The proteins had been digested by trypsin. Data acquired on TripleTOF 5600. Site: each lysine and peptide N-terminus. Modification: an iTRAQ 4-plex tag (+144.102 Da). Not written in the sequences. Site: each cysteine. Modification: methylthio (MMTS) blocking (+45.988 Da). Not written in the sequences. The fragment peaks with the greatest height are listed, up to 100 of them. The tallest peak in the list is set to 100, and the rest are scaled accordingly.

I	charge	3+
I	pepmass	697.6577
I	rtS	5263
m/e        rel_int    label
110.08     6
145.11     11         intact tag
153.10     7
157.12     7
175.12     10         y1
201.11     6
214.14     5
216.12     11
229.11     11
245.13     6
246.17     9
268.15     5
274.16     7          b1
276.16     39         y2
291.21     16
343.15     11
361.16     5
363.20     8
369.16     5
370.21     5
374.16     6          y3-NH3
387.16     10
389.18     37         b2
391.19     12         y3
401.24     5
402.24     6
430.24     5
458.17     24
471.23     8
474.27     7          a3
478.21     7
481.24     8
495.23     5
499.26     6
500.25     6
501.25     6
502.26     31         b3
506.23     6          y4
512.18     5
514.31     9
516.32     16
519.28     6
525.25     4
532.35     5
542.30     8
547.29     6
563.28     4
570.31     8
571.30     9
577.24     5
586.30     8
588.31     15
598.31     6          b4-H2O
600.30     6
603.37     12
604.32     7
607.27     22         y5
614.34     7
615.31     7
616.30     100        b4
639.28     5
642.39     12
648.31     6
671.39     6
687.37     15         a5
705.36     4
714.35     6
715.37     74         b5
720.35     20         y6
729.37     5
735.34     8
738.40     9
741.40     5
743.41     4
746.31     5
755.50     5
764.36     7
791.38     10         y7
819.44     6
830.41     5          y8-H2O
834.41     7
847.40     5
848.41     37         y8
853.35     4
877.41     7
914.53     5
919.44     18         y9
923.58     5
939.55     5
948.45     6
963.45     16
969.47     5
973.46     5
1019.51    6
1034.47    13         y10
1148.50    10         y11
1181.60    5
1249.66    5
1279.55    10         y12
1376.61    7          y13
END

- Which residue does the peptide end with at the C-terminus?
  Arginine [R].

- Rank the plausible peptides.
  EDLNVPMNDAGAITDDTR (99%)

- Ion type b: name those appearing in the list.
  b1, b2, b3, b4 and b5.

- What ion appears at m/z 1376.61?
  m/z 1376.61 is labelled y13, which refers to the last 13 residues (PMNDAGAITDDTR), charge 1+.

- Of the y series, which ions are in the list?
  y1, y2, y3, y4, y5, y6, y7, y8, y9, y10, y11, y12 and y13.